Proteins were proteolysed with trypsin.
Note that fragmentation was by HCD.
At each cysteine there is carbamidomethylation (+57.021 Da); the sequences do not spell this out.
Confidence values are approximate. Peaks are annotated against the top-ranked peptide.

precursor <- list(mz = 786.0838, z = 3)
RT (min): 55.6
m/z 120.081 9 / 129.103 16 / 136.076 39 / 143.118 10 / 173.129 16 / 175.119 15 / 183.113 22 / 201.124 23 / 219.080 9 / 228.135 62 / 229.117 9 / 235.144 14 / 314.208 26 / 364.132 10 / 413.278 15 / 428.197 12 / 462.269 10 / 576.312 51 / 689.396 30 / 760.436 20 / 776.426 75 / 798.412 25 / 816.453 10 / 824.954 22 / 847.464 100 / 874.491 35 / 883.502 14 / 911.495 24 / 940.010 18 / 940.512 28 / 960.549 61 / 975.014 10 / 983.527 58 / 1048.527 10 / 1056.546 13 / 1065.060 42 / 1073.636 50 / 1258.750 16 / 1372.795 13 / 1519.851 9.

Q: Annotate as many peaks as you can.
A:
- 175.119: y1 +R
- 462.269: y4 +STV
- 576.312: y5 +N
- 689.396: y6 +I
- 776.426: y7 +S
- 847.464: y8 +A
- 960.549: y9 +L
- 1073.636: y10 +L
- 1258.750: y12 +GK
- 1372.795: y13 +N
- 1519.851: y14 +F
- 760.436: y14²⁺
- 824.954: y15²⁺ +E
- 874.491: y16²⁺ +V
- 940.010: y17²⁺ +M
- 983.527: y18²⁺ +S
- 1065.060: y19²⁺ +Y
- 228.135: b3 +GAV
- 975.014: y18-NH3²⁺
- 1056.546: y19-NH3²⁺
- 173.129: int(SI-CO)
- 183.113: int(SI-H2O)
- 201.124: int(SI)
- 219.080: int(SM)
- 229.117: int(VE)
- 120.081: imm. F
- 136.076: imm. Y
- 940.512: y17²⁺ M+1

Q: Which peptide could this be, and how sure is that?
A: GAVYSMVEFNGKLLASINSTVR
P(correct): 99%

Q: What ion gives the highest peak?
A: It is y8 at m/z 847.464: the last 8 residues (ASINSTVR), charge 1+.

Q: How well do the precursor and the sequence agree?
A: The expected m/z is 786.0825, making the error +1.7 ppm.

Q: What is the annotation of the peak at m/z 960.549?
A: Peak at m/z 960.549, assigned y9: the last 9 residues (LASINSTVR), charge 1+.